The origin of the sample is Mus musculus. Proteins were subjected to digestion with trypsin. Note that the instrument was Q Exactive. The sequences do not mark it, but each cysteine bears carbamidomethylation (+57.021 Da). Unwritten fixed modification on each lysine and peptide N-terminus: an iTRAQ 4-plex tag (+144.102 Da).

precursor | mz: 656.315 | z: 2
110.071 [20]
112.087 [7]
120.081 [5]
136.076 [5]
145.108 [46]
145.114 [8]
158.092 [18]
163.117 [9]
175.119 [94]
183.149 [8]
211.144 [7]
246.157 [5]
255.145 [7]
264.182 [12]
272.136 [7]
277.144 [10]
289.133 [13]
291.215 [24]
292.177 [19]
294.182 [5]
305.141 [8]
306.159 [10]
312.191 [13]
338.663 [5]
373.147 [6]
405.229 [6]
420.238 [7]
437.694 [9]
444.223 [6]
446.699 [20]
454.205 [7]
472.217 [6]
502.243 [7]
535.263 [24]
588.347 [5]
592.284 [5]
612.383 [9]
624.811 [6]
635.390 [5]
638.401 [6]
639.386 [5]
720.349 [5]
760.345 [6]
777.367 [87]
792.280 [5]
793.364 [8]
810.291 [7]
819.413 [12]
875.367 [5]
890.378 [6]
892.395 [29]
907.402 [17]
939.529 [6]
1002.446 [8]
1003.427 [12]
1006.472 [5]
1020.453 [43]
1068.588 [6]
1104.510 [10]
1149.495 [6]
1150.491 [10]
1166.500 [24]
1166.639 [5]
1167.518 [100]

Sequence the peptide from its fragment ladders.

The precursor's neutral mass is 1310.615 Da, given m/z 656.315 and charge 2+.

The y series goes from the C-terminus, and its starting value is water plus a proton (19.018):
y1 175.119: +156.101 = R
y2 306.159: +131.040 = M
y3 405.229: +99.070 = V
y(n) 720.349: +315.120 = a gap, perhaps E + W
y(n) 777.367: +57.018 = G
y(n) 892.395: +115.028 = D
y(n) 1020.453: +128.058 = Q
How far from the last y ion to MH+? 291.17 = F with the terminal +144.10

b ions in order from the N-terminus, measured from a proton (1.007):
b1 292.177: +291.170 = F with the terminal +144.10
b2 420.238: +128.061 = Q
b3 535.263: +115.025 = D
b4 592.284: +57.021 = G
b6 793.364: +201.080 = a gap, perhaps N + S
b7 907.402: +114.038 = N
b8 1006.472: +99.070 = V
Gap between the last b ion and the whole peptide (MH+, less water): 287.14 = a gap, perhaps M + R, or T + W

That gives FQDG(201.080 Da)NVMR; these steps do not settle the rest.

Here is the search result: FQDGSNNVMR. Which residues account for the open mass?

SN accounts for the 201.080 gap (calc. 201.075).
Peptide mass: 1310.616 Da (calculated).

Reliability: very high
Peak assignments: 112.087 -> imm. R-NH3, 120.081 -> imm. F, 145.108 -> tag ion, 158.092 -> y1-NH3, 175.119 -> y1, 264.182 -> a1, 289.133 -> y2-NH3, 292.177 -> b1, 306.159 -> y2, 373.147 -> GSNN internal, 405.229 -> y3, 420.238 -> b2, 437.694 -> y8-H2O++, 446.699 -> y8++, 502.243 -> y4-NH3, 535.263 -> b3, 592.284 -> b4, 720.349 -> y6, 760.345 -> y7-NH3, 777.367 -> y7, 793.364 -> b6, 875.367 -> y8-NH3, 890.378 -> b7-NH3, 892.395 -> y8, 907.402 -> b7, 1002.446 -> y9-H2O, 1003.427 -> y9-NH3, 1006.472 -> b8, 1020.453 -> y9